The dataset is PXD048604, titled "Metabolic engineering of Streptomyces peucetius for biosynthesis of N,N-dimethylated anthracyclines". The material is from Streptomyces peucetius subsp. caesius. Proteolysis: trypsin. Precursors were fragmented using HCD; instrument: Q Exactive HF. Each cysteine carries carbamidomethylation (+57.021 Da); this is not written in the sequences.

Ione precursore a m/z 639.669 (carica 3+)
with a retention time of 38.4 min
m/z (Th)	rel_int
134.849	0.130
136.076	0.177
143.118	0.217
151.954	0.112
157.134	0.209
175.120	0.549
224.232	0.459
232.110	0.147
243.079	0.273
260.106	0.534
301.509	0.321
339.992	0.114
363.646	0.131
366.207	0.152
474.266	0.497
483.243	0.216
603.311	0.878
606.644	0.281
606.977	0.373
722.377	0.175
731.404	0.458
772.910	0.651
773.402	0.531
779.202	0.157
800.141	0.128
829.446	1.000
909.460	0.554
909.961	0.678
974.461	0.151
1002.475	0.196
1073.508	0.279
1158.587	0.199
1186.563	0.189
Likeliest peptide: VCITGRGEEALKEAVER
Confidence: high
Other possibilities: nothing close
Modified residues: only the fixed ones | Chemical formula: C79H137N25O28S | Calculated mass: 1915.9786 Da | Backbone bonds with an ion: 9 of 16 | Source protein: SDR family oxidoreductase (OGH68_05385, A0ABY6I1U5) | Position in protein: 42-58 | Stretches of unproven order: T4-E9, A14-E16
What each peak is: 175.120 -> y1; 232.110 -> a2; 260.106 -> b2; 366.207 -> y6^2+; 474.266 -> y4; 603.311 -> y5; 606.644 -> y16^3+; 606.977 -> y16^3+ isotope; 722.377 -> b13^2+; 731.404 -> y6; 772.910 -> y14^2+; 829.446 -> y15^2+; 909.460 -> y16^2+; 909.961 -> y16^2+ isotope; 1002.475 -> b9; 1073.508 -> b10